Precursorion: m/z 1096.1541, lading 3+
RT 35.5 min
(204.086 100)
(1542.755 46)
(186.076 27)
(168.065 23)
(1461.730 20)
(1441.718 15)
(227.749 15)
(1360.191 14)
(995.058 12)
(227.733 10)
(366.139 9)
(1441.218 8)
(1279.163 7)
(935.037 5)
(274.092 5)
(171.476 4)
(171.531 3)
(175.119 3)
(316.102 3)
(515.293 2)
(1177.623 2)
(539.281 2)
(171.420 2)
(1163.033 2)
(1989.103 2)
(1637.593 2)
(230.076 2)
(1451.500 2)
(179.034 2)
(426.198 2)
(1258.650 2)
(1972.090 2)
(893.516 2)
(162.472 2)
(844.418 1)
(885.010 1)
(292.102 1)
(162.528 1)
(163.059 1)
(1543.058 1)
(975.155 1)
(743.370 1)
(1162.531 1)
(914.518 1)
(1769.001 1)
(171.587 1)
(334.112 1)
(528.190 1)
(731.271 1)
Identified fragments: 1162.531 = y21++ | 1163.033 = y21++ iso1
Plausible peptides:
  DQTDESSSLPTESQEEEVTENSTLESLSSK (60%)
Neutral mass: 3285.440 Da

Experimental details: Proteins were cut into peptides with trypsin. The fragmentation method was HCD.